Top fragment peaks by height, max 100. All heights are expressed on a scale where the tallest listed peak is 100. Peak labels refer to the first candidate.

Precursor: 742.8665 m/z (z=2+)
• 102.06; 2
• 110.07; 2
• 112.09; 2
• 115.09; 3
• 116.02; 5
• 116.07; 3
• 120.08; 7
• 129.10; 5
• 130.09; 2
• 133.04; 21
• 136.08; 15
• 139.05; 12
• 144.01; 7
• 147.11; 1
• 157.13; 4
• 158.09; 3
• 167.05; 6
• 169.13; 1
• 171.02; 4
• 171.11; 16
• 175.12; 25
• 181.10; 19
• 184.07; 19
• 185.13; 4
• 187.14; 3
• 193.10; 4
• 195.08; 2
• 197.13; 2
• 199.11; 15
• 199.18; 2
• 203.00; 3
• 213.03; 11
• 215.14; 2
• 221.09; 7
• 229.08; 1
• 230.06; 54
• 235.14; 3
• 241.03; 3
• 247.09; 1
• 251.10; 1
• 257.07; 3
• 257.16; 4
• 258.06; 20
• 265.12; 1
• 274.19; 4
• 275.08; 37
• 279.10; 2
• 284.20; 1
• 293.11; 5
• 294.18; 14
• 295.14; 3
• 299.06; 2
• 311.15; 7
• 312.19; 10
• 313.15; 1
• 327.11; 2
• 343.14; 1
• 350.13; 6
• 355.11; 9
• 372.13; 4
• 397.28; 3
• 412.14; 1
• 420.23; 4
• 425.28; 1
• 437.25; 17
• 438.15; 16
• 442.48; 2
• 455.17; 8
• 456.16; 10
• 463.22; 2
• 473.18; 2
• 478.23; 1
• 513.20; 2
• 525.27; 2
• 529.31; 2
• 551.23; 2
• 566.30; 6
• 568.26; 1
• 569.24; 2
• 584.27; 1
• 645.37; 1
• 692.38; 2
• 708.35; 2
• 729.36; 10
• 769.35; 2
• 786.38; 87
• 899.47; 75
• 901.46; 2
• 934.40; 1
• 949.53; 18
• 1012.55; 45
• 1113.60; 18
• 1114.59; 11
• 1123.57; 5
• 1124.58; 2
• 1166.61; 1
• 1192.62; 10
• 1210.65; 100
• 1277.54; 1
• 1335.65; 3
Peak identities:
ion	m/z
y1	175.12
y2	274.19
y3	437.25
y4	566.30
y5	729.36
y6	786.38
y7	899.47
y8	1012.55
y9	1113.60
y10	1210.65
b2	275.08
b3	372.13
b4	473.18
y1-NH3	158.09
y2-NH3	257.16
y3-NH3	420.23
y6-NH3	769.35
b2-H2O	257.07
b2-NH3	258.06
b3-NH3	355.11
b4-H2O	455.17
b4-NH3	456.16
b5-H2O	568.26
b5-NH3	569.24
a1	133.04
a2	247.09
internal LG	171.11
internal PT-H2O	181.10
internal TL-CO	187.14
internal GY-CO	193.10
internal TL-H2O	197.13
internal PT	199.11
internal TL	215.14
internal GY	221.09
internal YE-CO	265.12
internal LLG	284.20
internal YE	293.11
internal PTL-H2O	294.18
internal NPT-H2O	295.14
internal PTL	312.19
internal NPT	313.15
internal GYE	350.13
internal PTLL	425.28
internal LGYE	463.22
internal GYEY	513.20
imm E	102.06
imm R-NH3	112.09
imm Y	136.08
Interpretation: C(cam)NPTLLGYEYVR
Confidence in the match: almost certain, 99%
Runners-up: none found
Precursor error: +3.7 ppm; Intensity explained: 71%; Backbone bonds with an ion: 10 of 11; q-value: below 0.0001; Neutral mass: 1483.718 Da; Order not fixed by the main ion series: C1-N2

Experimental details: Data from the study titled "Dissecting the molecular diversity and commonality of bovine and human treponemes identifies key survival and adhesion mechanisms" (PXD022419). Conditions of this sample: material: cell pellet. Enzyme used for proteolysis: trypsin. The instrument used was Q Exactive.